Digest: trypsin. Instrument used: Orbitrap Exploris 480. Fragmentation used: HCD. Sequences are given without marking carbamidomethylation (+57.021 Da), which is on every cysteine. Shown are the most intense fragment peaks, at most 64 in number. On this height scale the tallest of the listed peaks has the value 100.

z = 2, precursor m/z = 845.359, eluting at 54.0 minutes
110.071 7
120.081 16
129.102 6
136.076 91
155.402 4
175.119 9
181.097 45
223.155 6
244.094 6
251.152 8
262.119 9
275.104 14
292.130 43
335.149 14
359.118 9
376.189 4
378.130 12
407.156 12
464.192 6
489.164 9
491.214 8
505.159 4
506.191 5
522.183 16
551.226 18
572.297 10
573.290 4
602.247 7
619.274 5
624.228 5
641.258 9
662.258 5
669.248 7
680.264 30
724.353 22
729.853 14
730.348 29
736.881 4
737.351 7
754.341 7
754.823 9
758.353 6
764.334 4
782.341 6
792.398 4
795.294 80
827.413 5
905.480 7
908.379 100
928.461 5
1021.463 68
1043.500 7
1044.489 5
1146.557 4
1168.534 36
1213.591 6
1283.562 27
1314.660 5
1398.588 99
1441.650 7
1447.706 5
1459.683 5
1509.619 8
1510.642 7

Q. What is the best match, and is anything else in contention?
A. YQDDFLLDESECR
ID confidence: confident, 99%

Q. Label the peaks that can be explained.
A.
immonium F 120.08
immonium Y 136.08
y1 175.12
int(QD) 244.09
b2-NH3 275.10
b2 292.13
y2 335.15
int(QDD) 359.12
int(DFL) 376.19
int(DDF) 378.13
b3 407.16
y3 464.19
int(DDFL) 491.21
b4-NH3 505.16
int(QDDF) 506.19
b4 522.18
y4 551.23
a5 641.26
y5-H2O 662.26
b5 669.25
y5 680.26
a6 754.34
y12-H2O^2 754.82
b6-H2O 764.33
b6 782.34
y6 795.29
y7 908.38
y8 1021.46
y9 1168.53
y10 1283.56
y11 1398.59
y12-NH3 1509.62

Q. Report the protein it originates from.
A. Serine/threonine-protein kinase DCLK1 (Dclk1, Q9JLM8), residues 265 to 277.

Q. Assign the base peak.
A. The peak at m/z 908.379 comes from y7, that is, the last 7 residues (LDESECR), charge 1+.

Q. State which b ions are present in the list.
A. b2, b3, b4, b5 and b6.

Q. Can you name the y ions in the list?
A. y1, y2, y3, y4, y5, y6, y7, y8, y9, y10 and y11.